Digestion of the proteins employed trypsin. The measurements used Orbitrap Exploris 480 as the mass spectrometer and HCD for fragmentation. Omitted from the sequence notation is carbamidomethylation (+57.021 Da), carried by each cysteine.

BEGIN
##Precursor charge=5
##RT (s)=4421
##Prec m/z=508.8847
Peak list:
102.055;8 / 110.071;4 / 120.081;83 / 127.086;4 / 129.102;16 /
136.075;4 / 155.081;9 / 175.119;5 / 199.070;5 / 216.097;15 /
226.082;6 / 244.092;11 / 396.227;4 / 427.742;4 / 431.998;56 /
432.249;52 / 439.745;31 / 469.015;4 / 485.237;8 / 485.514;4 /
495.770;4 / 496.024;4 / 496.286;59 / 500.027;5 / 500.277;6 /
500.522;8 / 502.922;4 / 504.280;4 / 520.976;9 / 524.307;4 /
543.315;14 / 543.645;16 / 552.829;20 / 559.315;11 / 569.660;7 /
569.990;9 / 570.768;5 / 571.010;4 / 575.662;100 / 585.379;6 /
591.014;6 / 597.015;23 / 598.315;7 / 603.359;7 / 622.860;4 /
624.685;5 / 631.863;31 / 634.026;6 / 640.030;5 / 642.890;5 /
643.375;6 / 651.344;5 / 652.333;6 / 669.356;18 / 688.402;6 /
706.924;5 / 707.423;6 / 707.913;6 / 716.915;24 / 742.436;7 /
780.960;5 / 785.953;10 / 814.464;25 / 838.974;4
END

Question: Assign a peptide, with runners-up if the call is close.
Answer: QVQELAFPGSAQDVERLLKKQR, probability 99%

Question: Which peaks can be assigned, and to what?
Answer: 575.662 is y15 3+, 120.081 is immonium F, 814.464 is y14 2+, 669.356 is b6, 543.645 is y14 3+ 13C, 216.097 is int GSA, 543.315 is y14 3+, 785.953 is y13 2+, 485.237 is b4, 102.055 is immonium E, 598.315 is b5, 742.436 is y12 2+, 707.423 is y11 2+ 13C, 585.379 is y9 2+, 652.333 is b6-NH3, 642.890 is y10 2+, 706.924 is y11 2+, 651.344 is b6-H2O, 624.685 is y16 3+, 175.119 is y1, 524.307 is y13 3+